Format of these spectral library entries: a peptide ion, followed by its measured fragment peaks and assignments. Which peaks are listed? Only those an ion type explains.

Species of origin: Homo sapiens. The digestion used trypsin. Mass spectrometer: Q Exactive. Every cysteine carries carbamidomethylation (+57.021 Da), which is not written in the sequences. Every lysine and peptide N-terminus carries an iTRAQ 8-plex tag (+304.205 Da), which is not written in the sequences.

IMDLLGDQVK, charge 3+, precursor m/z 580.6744
664.361:1000 [b3],
451.315:827 [y1],
777.445:438 [b4],
418.294:430 [b1],
550.386:226 [y2],
305.209:177 [whole tag],
173.056:107 [internal GD],
101.071:104 [Imm-Q],
549.330:101 [b2],
890.528:101 [b5],
661.417:89 [y3-17],
247.075:67 [internal MD],
244.092:65 [internal DQ],
390.298:65 [a1],
850.491:64 [y5],
749.451:59 [a4],
104.053:55 [Imm-M],
301.114:51 [internal GDQ]
Estimated confidence: 99%

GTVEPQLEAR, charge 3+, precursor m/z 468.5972
713.394:1000 [y6],
445.268:814 [b2-18],
463.279:813 [b2],
175.119:797 [y1],
246.156:792 [y2],
362.231:551 [b1],
102.055:507 [Imm-E],
226.119:506 [internal PQ],
488.282:503 [y4],
562.346:371 [b3],
616.341:361 [y5],
599.316:290 [y5-17],
158.093:273 [y1-17],
691.388:213 [b4],
375.199:202 [y3],
435.284:199 [a2],
534.354:184 [a3],
544.335:180 [b3-18],
357.199:147 [y6^2],
229.132:126 [y2-17],
339.202:104 [internal PQL]
Estimated confidence: 99%

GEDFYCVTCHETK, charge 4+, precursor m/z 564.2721
136.076:1000 [Imm-Y],
606.300:881 [b3],
110.072:314 [Imm-H],
753.368:285 [b4],
451.315:281 [y1],
552.362:230 [y2],
232.111:188 [internal CV-28],
133.043:160 [Imm-C(cam)],
362.230:155 [b1],
681.404:150 [y3],
491.273:149 [b2],
305.209:123 [whole tag],
409.736:122 [y4^2],
725.373:107 [a4],
818.462:97 [y4],
540.275:95 [y6^2],
298.097:78 [internal CH],
669.825:78 [y8^2],
267.109:76 [internal HE],
260.106:68 [internal CV]
Estimated confidence: 99%

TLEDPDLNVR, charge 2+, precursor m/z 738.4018
713.394:1000 [y6],
501.315:678 [y4],
175.119:270 [y1],
763.411:221 [b4],
406.256:108 [b1],
648.383:97 [b3],
213.087:79 [internal DP],
975.485:69 [b6],
440.214:65 [internal PDLN],
696.373:58 [y6-17],
158.093:57 [y1-17],
257.161:54 [y2-17],
228.135:51 [internal LN],
1070.548:51 [y9],
274.188:48 [y2],
371.205:47 [y3-17],
519.346:45 [b2],
957.457:39 [y8]
Estimated confidence: 99%